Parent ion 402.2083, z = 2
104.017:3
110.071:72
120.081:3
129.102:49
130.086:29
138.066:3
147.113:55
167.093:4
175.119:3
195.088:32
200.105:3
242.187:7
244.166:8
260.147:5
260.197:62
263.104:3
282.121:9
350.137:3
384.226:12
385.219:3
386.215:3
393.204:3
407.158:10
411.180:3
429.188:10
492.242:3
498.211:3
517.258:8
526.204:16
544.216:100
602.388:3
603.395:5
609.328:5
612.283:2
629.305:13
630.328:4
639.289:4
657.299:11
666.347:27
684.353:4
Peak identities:
147.113,y1 +K
260.197,y2 +L
609.328,y5 +SFD
666.347,y6 +G
195.088,b2 +HG
282.121,b3 +S
429.188,b4 +F
544.216,b5 +D
657.299,b6 +L
129.102,y1-H2O
130.086,y1-NH3
242.187,y2-H2O
411.180,b4-H2O
526.204,b5-H2O
639.289,b6-H2O
167.093,a2
629.305,a6
393.204,p-H2O 2+
263.104,FD internal
350.137,SFD internal
407.158,GSFD internal
110.071,immonium H
120.081,immonium F
Candidate sequences:
1) HGSFDLK	confident
Modifications: none
Precursor mass error: +5.8 ppm
Cleavages seen: 6 of 6
Protein match: Imidazoleglycerol-phosphate dehydratase (hisB, P60888)
Location: 46-52
Protein's organism: Methanococcus maripaludis
Measured neutral mass: 802.402 Da
Residues the ladder does not order: none

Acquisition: The study's record names Nitratidesulfovibrio vulgaris str. Hildenborough and Methanococcus maripaludis S2. Sample conditions: treatment: monoculture; material: whole cells; medium: CCMA medium, anaerobic, 37 °C; time: stationary phase. The protein sample was treated with trypsin for digestion. For these measurements the instrument was Orbitrap Exploris 480 and fragmentation was done by HCD.